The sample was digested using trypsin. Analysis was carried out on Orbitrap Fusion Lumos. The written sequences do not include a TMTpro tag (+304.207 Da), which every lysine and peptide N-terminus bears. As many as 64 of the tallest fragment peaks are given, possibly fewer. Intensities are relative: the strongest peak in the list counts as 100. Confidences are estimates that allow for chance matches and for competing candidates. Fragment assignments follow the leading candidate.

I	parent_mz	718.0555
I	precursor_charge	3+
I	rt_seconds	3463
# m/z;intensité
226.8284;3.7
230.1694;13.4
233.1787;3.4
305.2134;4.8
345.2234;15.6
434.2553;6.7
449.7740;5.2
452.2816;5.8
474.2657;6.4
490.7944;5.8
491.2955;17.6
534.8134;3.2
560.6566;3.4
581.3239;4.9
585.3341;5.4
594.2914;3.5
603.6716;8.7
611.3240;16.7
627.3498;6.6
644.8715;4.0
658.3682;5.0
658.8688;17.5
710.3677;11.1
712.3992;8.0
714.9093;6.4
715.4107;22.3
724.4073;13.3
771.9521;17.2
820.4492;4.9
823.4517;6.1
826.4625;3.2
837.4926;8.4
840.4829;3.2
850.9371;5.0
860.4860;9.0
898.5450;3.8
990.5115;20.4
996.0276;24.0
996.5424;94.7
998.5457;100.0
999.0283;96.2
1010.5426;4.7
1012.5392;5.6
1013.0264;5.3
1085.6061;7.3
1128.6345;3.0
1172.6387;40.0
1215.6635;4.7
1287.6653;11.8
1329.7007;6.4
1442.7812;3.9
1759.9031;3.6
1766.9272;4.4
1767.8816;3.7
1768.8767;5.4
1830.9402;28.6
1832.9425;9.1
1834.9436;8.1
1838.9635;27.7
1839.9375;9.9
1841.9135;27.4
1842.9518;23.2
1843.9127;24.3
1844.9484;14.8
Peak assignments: y4 at 898.55, y4^2 at 449.77, y6 at 1128.63, y7 at 1215.66, y8 at 1329.70, y9 at 1442.78, y11^2 at 850.94, b1 at 452.28, b2 at 581.32, b3 at 710.37, b4 at 823.45, tag ion at 305.21
Assignment: FEELNSTEYQKR, probability 0.90
Theoretical neutral mass: 2151.1457 Da
Precursor error: -0.5 ppm
Cleavages seen: 7 of 11
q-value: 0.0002
Order taken from the database: T7-E8, Y9-R12
Probably mixed in: EKDSTFIIHEAVR (3+), giving y3 at 345.22, y4 at 474.27, y5 at 611.32, y6 at 724.41, y7 at 837.49, y9 at 1085.61, y10 at 1172.64, y11 at 1287.67